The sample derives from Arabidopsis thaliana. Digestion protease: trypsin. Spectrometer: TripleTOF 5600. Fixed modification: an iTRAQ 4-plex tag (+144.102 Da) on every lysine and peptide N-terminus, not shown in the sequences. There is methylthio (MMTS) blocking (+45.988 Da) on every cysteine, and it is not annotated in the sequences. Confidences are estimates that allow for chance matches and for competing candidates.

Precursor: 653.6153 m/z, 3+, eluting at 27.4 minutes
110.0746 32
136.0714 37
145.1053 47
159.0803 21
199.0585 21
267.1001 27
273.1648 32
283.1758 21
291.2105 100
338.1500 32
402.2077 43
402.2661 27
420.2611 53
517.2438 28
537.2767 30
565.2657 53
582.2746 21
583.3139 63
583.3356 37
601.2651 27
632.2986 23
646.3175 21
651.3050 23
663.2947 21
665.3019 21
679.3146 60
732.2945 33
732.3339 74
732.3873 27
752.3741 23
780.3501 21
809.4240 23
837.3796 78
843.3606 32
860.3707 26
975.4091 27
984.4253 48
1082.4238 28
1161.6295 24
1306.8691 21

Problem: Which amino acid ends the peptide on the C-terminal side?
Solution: Lysine (K).

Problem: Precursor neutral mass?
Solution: 1957.824 Da, from (m/z − 1.00728) × 3.

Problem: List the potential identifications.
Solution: QEYNTGM[+15.9949]DQCYEK
Est. probability: 99%
Other candidates: -

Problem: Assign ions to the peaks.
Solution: 273.1648 -> b1, 291.2105 -> y1, 402.2077 -> b2, 420.2611 -> y2, 537.2767 -> a3, 565.2657 -> b3, 583.3139 -> y3, 679.3146 -> b4, 780.3501 -> b5, 837.3796 -> b6, 843.3606 -> y5-NH3, 860.3707 -> y5, 975.4091 -> y6, 984.4253 -> b7, 1082.4238 -> b8-NH3